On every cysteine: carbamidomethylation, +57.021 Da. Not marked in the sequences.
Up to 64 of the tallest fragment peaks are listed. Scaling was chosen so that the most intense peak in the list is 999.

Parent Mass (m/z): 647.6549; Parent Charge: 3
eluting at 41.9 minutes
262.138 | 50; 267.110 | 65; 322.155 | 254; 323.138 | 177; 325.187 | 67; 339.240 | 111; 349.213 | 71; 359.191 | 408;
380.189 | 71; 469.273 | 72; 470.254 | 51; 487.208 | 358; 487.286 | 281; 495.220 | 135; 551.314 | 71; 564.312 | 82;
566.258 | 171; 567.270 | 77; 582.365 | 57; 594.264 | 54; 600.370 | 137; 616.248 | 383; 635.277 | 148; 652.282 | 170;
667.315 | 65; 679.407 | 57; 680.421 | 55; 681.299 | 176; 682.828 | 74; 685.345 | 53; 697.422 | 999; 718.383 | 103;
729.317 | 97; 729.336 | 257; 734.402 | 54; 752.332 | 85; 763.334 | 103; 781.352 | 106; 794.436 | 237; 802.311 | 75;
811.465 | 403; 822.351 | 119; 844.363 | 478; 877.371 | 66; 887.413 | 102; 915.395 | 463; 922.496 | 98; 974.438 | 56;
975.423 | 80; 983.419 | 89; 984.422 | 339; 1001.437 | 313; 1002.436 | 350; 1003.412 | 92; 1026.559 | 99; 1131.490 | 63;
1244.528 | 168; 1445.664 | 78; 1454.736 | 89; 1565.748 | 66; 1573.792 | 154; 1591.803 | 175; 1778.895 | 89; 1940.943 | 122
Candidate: YWHEIDASQNPLKPDK [almost certain]
Molecular formula: C88H129N23O27 | Mass error: +0.0 ppm | Explained intensity: 71% | Bond coverage: 13 of 15 | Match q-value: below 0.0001 | Measured neutral mass: 1939.943 Da | Residues whose order the peaks leave open: Y1-W2, D15-K16
Annotated peaks:
262.138 | 50 = y2; 267.110 | 65 = internal-HE; 322.155 | 254 = a2; 323.138 | 177 = ?; 325.187 | 67 = internal-NPL; 339.240 | 111 = internal-PLK; 349.213 | 71 = y6++; 359.191 | 408 = y3;
380.189 | 71 = internal-HEI; 469.273 | 72 = y4-H2O; 470.254 | 51 = y4-NH3; 487.208 | 358 = b3; 487.286 | 281 = y4; 495.220 | 135 = internal-HEID; 551.314 | 71 = internal-PLKPD; 564.312 | 82 = ?;
566.258 | 171 = ?; 567.270 | 77 = ?; 582.365 | 57 = y5-H2O; 594.264 | 54 = ?; 600.370 | 137 = y5; 616.248 | 383 = b4; 635.277 | 148 = ?; 652.282 | 170 = ?;
667.315 | 65 = ?; 679.407 | 57 = y6-H2O; 680.421 | 55 = ?; 681.299 | 176 = ?; 682.828 | 74 = ?; 685.345 | 53 = ?; 697.422 | 999 = y6; 718.383 | 103 = ?;
729.317 | 97 = ?; 729.336 | 257 = b5; 734.402 | 54 = ?; 752.332 | 85 = ?; 763.334 | 103 = ?; 781.352 | 106 = ?; 794.436 | 237 = y7-NH3; 802.311 | 75 = ?;
811.465 | 403 = y7; 822.351 | 119 = ?; 844.363 | 478 = b6; 877.371 | 66 = ?; 887.413 | 102 = ?; 915.395 | 463 = b7; 922.496 | 98 = y8-NH3; 974.438 | 56 = a8;
975.423 | 80 = ?; 983.419 | 89 = ?; 984.422 | 339 = b8-H2O; 1001.437 | 313 = ?; 1002.436 | 350 = b8; 1003.412 | 92 = ?; 1026.559 | 99 = y9; 1131.490 | 63 = ?;
1244.528 | 168 = b10; 1445.664 | 78 = ?; 1454.736 | 89 = y13; 1565.748 | 66 = b13-NH3; 1573.792 | 154 = y14-H2O; 1591.803 | 175 = y14; 1778.895 | 89 = ?; 1940.943 | 122 = precursor

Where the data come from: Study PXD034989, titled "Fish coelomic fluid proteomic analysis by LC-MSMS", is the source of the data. The proteins were cleaved with trypsin. Data were collected on timsTOF Pro.